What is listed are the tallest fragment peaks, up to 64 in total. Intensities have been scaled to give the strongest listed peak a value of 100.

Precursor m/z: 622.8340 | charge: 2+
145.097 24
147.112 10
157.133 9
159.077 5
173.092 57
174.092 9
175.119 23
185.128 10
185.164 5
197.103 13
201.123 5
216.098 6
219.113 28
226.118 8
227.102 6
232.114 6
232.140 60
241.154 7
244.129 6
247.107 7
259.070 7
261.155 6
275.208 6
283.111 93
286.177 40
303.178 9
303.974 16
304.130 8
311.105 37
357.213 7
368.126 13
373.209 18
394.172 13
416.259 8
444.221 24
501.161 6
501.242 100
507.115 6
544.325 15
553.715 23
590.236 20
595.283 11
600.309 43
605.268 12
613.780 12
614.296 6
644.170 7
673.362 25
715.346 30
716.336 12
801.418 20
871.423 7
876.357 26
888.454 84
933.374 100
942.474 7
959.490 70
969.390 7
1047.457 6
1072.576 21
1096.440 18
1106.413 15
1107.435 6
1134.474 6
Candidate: TALASQEQLQR
P(correct): 99%
Other possibilities: none close
Elemental formula: C51H89N17O19
Monoisotopic mass: 1243.6521 Da
Mass error: +1.1 ppm
Matched intensity: 31%
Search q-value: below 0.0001
Species: Bos taurus
Residues the ladder does not order: T1-A2
Ions assigned: 888.454: y(7); 959.490: y(8); 173.092: b(2); 286.177: b(3); 673.362: y(5); 145.097: a(2); 175.119: y(1); 1072.576: y(9); 801.418: y(6); 544.325: y(4); 303.178: y(2); 416.259: y(3); 871.423: y(7)-NH3; 357.213: b(4)

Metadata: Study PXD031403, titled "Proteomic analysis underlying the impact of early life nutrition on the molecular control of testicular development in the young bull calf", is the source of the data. The sample was prepared from Bos taurus. Recorded for this sample: material: testes parenchyma. Digestion enzyme: trypsin. These are HCD spectra acquired on Q Exactive.